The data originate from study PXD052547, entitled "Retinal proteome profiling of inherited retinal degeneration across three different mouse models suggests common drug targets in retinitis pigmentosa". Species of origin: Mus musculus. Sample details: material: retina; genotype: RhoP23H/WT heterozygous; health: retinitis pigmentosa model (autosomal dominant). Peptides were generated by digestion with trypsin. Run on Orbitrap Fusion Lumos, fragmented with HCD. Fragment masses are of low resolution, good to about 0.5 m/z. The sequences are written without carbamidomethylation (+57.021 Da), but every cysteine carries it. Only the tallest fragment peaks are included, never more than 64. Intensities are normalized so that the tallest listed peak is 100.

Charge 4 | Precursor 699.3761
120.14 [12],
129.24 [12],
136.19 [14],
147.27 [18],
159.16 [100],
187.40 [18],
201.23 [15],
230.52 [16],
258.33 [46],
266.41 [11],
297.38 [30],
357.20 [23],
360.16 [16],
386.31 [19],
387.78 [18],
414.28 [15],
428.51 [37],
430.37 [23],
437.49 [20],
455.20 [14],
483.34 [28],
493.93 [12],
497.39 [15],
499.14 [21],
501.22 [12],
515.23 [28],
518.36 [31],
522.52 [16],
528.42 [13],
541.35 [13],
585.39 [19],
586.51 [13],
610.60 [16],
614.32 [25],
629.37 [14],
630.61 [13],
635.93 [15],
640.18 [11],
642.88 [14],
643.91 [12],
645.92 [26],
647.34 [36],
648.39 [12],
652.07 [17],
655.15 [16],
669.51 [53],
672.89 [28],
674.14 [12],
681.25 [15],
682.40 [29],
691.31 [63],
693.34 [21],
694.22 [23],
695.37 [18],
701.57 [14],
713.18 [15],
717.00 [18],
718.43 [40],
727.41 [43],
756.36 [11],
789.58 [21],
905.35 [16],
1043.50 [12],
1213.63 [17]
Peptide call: SKDDQVTVIGAGVTLHEALAAAESLK[Carbamyl]K (85%); else another sequence or form (15%)
PTMs: carbamylation on K26
Calculated monoisotopic mass: 2793.4872 Da
Share of listed intensity explained: 26%
Cleavages seen: 10 of 26
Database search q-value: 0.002
Protein's organism: Mus musculus
Measured neutral mass: 2793.475 Da
Peak identities: {"147.27": "y1", "518.36": "y4", "647.34": "y5", "718.43": "y6", "789.58": "y7", "905.35": "y18++", "387.78": "b7++", "437.49": "b8++", "493.93": "b9++", "1043.50": "b10", "522.52": "b10++", "635.93": "b13++", "669.51": "b20+++", "414.28": "y3-NH3", "629.37": "y5-H2O", "756.36": "b7-H2O", "648.39": "y5 isotope"}